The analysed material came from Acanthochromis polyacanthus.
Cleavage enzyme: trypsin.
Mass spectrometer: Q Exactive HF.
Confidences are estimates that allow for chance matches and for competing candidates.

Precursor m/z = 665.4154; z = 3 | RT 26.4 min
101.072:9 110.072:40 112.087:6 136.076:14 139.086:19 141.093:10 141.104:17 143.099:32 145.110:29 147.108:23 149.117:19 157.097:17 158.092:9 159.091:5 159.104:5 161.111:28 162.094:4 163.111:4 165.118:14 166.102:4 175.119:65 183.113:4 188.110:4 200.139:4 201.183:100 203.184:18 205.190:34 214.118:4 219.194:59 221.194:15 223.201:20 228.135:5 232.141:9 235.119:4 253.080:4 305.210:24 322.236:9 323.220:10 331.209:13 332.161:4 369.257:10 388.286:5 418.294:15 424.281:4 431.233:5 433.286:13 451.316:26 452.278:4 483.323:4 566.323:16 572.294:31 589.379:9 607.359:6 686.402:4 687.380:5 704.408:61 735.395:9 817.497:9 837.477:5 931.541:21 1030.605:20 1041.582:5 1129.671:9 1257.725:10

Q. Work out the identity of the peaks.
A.
- y1+, 175.119
- y6+, 704.408
- y8+, 931.541
- y9+, 1030.605
- b2++, 433.286
- b1++, 369.257
- y11+, 1257.725
- y10+, 1129.671
- b5++, 589.379
- y1-NH3+, 158.092
- y7+, 817.497
- Imm-Q, 101.072
- y5+, 607.359
- Imm-R-NH3, 112.087
- y6-NH3+, 687.380
- int. PSF, 332.161
- y6-H2O+, 686.402
- b2-H2O++, 424.281

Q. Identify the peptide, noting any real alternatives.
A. [+304.2054]-K[+304.2054]QVVNIPSFVVR
Assignment confidence: very strong

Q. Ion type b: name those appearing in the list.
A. b1, b2 and b5.

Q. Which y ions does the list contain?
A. y1, y5, y6, y7, y8, y9, y10 and y11.

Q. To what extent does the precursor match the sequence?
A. The computed m/z is 665.4172; the error is therefore -2.7 ppm.